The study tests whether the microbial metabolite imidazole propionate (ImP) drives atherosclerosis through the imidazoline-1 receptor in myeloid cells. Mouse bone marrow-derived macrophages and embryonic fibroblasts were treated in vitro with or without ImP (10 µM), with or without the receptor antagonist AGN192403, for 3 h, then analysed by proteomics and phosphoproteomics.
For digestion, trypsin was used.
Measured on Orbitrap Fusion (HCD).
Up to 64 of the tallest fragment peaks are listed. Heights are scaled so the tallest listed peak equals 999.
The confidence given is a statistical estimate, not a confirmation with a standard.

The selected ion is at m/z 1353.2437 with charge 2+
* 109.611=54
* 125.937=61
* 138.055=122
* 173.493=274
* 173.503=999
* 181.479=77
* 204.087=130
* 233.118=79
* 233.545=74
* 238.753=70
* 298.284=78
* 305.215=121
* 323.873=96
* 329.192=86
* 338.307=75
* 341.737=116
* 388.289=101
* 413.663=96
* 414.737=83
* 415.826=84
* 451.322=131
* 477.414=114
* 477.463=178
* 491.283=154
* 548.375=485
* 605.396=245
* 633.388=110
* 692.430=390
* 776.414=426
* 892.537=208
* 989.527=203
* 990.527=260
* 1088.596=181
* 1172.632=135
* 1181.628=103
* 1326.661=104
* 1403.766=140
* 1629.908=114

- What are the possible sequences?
  [TMTpro]-GEGLDVNVTLPEGDISISGPK[TMTpro] 99%

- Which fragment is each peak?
  305.215  intact tag
451.322  y1
491.283  b2
548.375  y2
605.396  y3
692.430  y4
776.414  b5
989.527  b7
1088.596  b8
1172.632  y20++
1403.766  y11